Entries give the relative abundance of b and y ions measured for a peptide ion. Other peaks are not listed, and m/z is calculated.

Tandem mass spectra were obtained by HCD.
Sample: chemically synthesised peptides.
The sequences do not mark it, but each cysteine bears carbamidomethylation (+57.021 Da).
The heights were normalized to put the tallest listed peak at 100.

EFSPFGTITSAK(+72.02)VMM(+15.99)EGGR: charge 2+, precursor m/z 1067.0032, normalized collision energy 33
175.1190 [100%] (y1+)
232.1404 [8%] (y2+)
277.1183 [24%] (b2+)
289.1619 [57%] (y3+)
364.1503 [8%] (b3+)
418.2045 [29%] (y4+)
565.2399 [28%] (y5+)
696.2803 [48%] (y6+)
766.3406 [9%] (b7+)
795.3488 [44%] (y7+)
836.9053 [8%] (y15++)
885.4317 [10%] (y16++)
995.4648 [35%] (y8+)
1066.5020 [37%] (y9+)
1067.5044 [43%] (b10+)
1138.5415 [10%] (b11+)
1153.5341 [55%] (y10+)
1254.5817 [88%] (y11+)
1367.6658 [36%] (y12+)
1468.7134 [12%] (y13+)
1525.7349 [23%] (y14+)

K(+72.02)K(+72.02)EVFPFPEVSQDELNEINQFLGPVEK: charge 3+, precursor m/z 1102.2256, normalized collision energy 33
147.1128 [28%] (y1+)
201.1234 [16%] (b2++)
276.1554 [24%] (y2+)
401.2395 [34%] (b2+)
472.2766 [49%] (y4+)
529.2980 [100%] (y5+)
530.2820 [46%] (b3+)
629.3505 [47%] (b4+)
642.3821 [39%] (y6+)
776.4189 [47%] (b5+)
789.4505 [18%] (y7+)
1020.5400 [45%] (b7+)
1031.5520 [48%] (y9+)
1273.6787 [17%] (y11+)
1345.7039 [12%] (b10+)
1387.7216 [20%] (y12+)
1388.6895 [17%] (b22++)

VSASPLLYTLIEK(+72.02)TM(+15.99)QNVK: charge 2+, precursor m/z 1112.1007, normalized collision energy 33
147.1128 [32%] (y1+)
187.1077 [38%] (b2+)
246.1812 [9%] (y2+)
258.1448 [18%] (b3+)
345.1768 [27%] (b4+)
360.2242 [26%] (y3+)
442.2296 [26%] (b5+)
488.2827 [31%] (y4+)
555.3137 [24%] (b6+)
635.3181 [44%] (y5+)
668.3978 [16%] (b7+)
736.3658 [66%] (y6+)
932.4922 [7%] (b16++)
932.5088 [7%] (b9+)
936.4819 [53%] (y7+)
1065.5245 [86%] (y8+)
1178.6085 [82%] (y9+)
1291.6926 [59%] (y10+)
1392.7402 [100%] (y11+)
1555.8036 [94%] (y12+)
1668.8877 [29%] (y13+)
1781.9718 [11%] (y14+)
1879.0245 [10%] (y15+)

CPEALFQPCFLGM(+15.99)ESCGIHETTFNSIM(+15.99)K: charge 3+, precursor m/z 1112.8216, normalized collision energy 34
147.1128 [30%] (y1+)
294.1482 [100%] (y2+)
407.2323 [25%] (y3+)
494.2643 [29%] (y4+)
608.3073 [23%] (y5+)
755.3756 [16%] (y6+)
856.4233 [19%] (y7+)
957.4710 [34%] (y8+)
1086.5135 [39%] (y9+)
1223.5725 [61%] (y10+)
1393.6780 [14%] (y12+)
1475.6658 [19%] (y25++)
1588.7134 [20%] (y27++)

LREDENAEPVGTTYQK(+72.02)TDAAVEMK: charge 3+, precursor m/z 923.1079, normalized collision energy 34
147.1128 [14%] (y1+)
278.1533 [18%] (y2+)
407.1959 [19%] (y3+)
414.6960 [4%] (b7++)
506.2643 [8%] (y4+)
514.2620 [7%] (b4+)
527.7437 [7%] (b9++)
577.3014 [9%] (y5+)
643.3046 [6%] (b5+)
648.3385 [11%] (y6+)
757.3475 [19%] (b6+)
763.3655 [12%] (y7+)
828.3846 [27%] (b7+)
864.4131 [31%] (y8+)
957.4272 [100%] (b8+)
1064.5293 [25%] (y9+)
1153.5483 [21%] (b10+)
1192.5878 [13%] (y10+)
1210.5698 [15%] (b11+)
1355.6511 [12%] (y11+)

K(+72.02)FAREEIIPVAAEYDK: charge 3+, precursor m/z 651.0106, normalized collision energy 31
147.1128 [77%] (y1+)
262.1397 [100%] (y2+)
313.1450 [4%] (y5++)
348.1918 [1%] (b2+)
417.2112 [46%] (b6++)
419.2289 [4%] (b3+)
425.2031 [22%] (y3+)
446.7242 [76%] (y8++)
473.7533 [44%] (b7++)
554.2457 [1%] (y4+)
575.3300 [24%] (b4+)
625.2828 [21%] (y5+)
696.3199 [60%] (y6+)
795.3883 [36%] (y7+)
802.4199 [31%] (y14++)
833.4152 [74%] (b6+)
892.4411 [71%] (y8+)
902.9594 [7%] (b15++)
946.4993 [78%] (b7+)
1005.5251 [3%] (y9+)
1059.5834 [88%] (b8+)

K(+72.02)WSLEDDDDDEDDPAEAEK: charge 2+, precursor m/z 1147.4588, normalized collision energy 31
147.1128 [16%] (y1+)
276.1554 [13%] (y2+)
347.1925 [38%] (y3+)
387.2027 [100%] (b2+)
474.2347 [64%] (b3+)
476.2351 [13%] (y4+)
547.2722 [1%] (y5+)
587.3188 [8%] (b4+)
644.3250 [87%] (y6+)
646.2517 [4%] (b10++)
716.3614 [11%] (b5+)
759.3519 [12%] (y7+)
831.3883 [4%] (b6+)
874.3788 [11%] (y8+)
946.4153 [2%] (b7+)
974.3661 [3%] (b16++)
1003.4214 [6%] (y9+)
1047.4008 [3%] (y18++)
1061.4421 [1%] (b8+)
1118.4484 [15%] (y10+)
1233.4753 [2%] (y11+)
1291.4961 [2%] (b10+)
1348.5023 [7%] (y12+)
1463.5292 [3%] (y13+)
1535.5657 [1%] (b12+)
1578.5562 [9%] (y14+)
1650.5925 [1%] (b13+)
1707.5988 [5%] (y15+)
1820.6829 [2%] (y16+)

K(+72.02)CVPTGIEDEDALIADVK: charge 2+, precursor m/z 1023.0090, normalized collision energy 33
147.1128 [36%] (y1+)
246.1812 [33%] (y2+)
361.2082 [16%] (y3+)
432.2453 [26%] (y4+)
545.3293 [21%] (y5+)
729.4505 [30%] (y7+)
793.4014 [23%] (y15++)
973.5201 [25%] (y9+)
1088.5470 [33%] (y10+)
1217.5896 [41%] (y11+)
1387.6951 [23%] (y13+)
1488.7428 [22%] (y14+)
1585.7955 [100%] (y15+)

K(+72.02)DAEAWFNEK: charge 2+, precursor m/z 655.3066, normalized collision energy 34
147.1128 [72%] (y1+)
276.1554 [19%] (y2+)
316.1503 [82%] (b2+)
387.1874 [63%] (b3+)
390.1983 [57%] (y3+)
537.2667 [75%] (y4+)
587.2672 [17%] (b5+)
723.3461 [47%] (y5+)
794.3832 [52%] (y6+)
923.4258 [30%] (y7+)
994.4629 [100%] (y8+)
1109.4899 [36%] (y9+)

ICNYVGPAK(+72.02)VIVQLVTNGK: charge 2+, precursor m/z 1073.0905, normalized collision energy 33
147.1128 [30%] (y1+)
419.2249 [100%] (y4+)
518.2933 [32%] (y5+)
631.3774 [21%] (y6+)
858.5043 [36%] (y8+)
971.5884 [22%] (y9+)

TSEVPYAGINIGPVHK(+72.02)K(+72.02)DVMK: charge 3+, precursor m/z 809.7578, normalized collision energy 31
147.1128 [30%] (y1+)
189.0870 [37%] (b2+)
278.1533 [20%] (y2+)
318.1296 [89%] (b3+)
377.2217 [18%] (y3+)
417.1980 [57%] (b4+)
446.7440 [6%] (y6++)
492.2487 [20%] (y4+)
515.2735 [12%] (y7++)
613.3341 [10%] (y9++)
641.8448 [4%] (y10++)
692.3647 [4%] (y5+)
755.4083 [1%] (y12++)
805.3727 [3%] (b8+)
811.9504 [5%] (y13++)
840.4611 [3%] (y14++)
868.4543 [6%] (b16++)
875.9797 [37%] (y15++)
892.4808 [18%] (y6+)
918.4567 [12%] (b9+)
957.5113 [4%] (y16++)
1006.0377 [100%] (y17++)
1029.5398 [8%] (y7+)
1055.5719 [1%] (y18++)
1128.6082 [8%] (y8+)
1145.5837 [33%] (b11+)
1202.6052 [3%] (b12+)
1225.6609 [25%] (y9+)
1282.6824 [50%] (y10+)
1395.7665 [3%] (y11+)
1509.8093 [9%] (y12+)
1622.8934 [1%] (y13+)
1750.9520 [1%] (y15+)

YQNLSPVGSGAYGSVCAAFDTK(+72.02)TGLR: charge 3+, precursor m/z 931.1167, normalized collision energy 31
175.1190 [100%] (y1+)
288.2030 [30%] (y2+)
292.1292 [15%] (b2+)
345.2245 [16%] (y3+)
406.1721 [45%] (b3+)
446.2722 [13%] (y4+)
519.2562 [7%] (b4+)
576.3064 [4%] (y10++)
606.2882 [11%] (b5+)
646.3882 [2%] (y5+)
656.3217 [3%] (y11++)
703.3409 [6%] (b6+)
747.4359 [32%] (y6+)
802.4094 [20%] (b7+)
862.4629 [23%] (y7+)
923.4436 [7%] (y17++)
966.9597 [3%] (y18++)
1009.5313 [25%] (y8+)
1080.5684 [34%] (y9+)
1137.0470 [13%] (y22++)
1224.0629 [9%] (b23++)
1237.5848 [2%] (b12+)
1309.1156 [3%] (b25++)
1480.7067 [4%] (b15+)

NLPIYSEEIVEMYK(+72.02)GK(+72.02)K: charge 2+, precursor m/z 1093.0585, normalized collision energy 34
147.1128 [41%] (y1+)
228.1343 [34%] (b2+)
325.1870 [77%] (b3+)
404.2504 [95%] (y3+)
604.3665 [88%] (y4+)
767.4298 [81%] (y5+)
898.4703 [60%] (y6+)
1027.5128 [40%] (y7+)
1126.5813 [100%] (y8+)
1584.7826 [44%] (y12+)

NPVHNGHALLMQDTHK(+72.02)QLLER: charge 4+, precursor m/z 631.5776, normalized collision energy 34
175.1190 [100%] (y1+)
212.1030 [27%] (b2+)
304.1616 [12%] (y2+)
311.1714 [15%] (b3+)
378.6805 [53%] (b7++)
414.1990 [42%] (b8++)
417.2456 [30%] (y3+)
448.2303 [16%] (b4+)
470.7410 [13%] (b9++)
498.2853 [23%] (y7++)
530.3297 [24%] (y4+)
548.8091 [69%] (y8++)
606.3226 [25%] (y9++)
635.6719 [15%] (y15+++)
658.3882 [44%] (y5+)
670.3519 [12%] (y10++)
735.8721 [73%] (y11++)
738.3796 [16%] (y18+++)
771.4025 [12%] (y19+++)
792.4141 [44%] (y12++)
848.9562 [35%] (y13++)
858.5043 [64%] (y6+)
884.4747 [20%] (y14++)
981.5149 [18%] (y16++)
995.5632 [24%] (y7+)
1096.6110 [16%] (y8+)
1211.6378 [27%] (y9+)
1339.6964 [25%] (y10+)
1470.7369 [16%] (y11+)